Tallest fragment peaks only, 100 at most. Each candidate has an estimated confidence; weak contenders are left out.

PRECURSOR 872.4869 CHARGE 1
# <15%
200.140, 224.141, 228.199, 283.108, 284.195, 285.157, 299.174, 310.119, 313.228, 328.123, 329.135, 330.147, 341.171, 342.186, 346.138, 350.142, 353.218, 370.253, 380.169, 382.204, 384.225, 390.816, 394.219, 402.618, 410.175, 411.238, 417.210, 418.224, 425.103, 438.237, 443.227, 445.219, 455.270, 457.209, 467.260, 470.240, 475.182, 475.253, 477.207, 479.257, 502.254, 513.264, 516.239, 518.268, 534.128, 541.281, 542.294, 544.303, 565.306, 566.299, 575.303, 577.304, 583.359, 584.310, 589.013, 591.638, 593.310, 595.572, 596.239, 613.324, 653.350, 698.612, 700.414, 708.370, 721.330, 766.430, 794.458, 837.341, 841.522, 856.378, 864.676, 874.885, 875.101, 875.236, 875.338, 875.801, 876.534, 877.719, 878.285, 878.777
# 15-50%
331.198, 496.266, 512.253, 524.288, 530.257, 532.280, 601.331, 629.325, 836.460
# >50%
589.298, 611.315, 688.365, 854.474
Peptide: ALVGGGSSPK, 99%
Elemental formula: C37H65N11O13
Calculated mass: 871.4763 Da
Error: +3.8 ppm
Cleavages seen: 7 of 9
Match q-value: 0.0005
Protein: WD repeat domain phosphoinositide-interacting protein 4 (WDR45, Q9Y484)
Protein positions: 64-73
Organism: Homo sapiens
Observed mass: 871.480 Da
Order not shown by the fragments: A1-L2, P9-K10
Ions assigned: 284.195 b3; 331.198 y3; 418.224 y4; 455.270 b6; 475.253 y5; 524.288 b7-H2O; 532.280 y6; 542.294 b7; 589.298 y7; 601.331 a8; 611.315 b8-H2O; 629.325 b8; 688.365 y8; 708.370 b9-H2O; 854.474 prec-H2O

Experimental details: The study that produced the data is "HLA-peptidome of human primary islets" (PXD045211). Biological source: Homo sapiens. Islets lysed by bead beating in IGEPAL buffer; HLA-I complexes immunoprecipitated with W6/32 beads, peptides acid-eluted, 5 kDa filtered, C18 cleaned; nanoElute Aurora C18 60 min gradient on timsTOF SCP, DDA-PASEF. Sample details: material: pancreatic islets; clinical group: non-diabetic donor; treatment: none (untreated); extract: HLA class I-bound peptides (W6/32 immunoprecipitation). Was there a digestion step? No, the peptides were measured without protease treatment. Spectra were acquired on timsTOF SCP.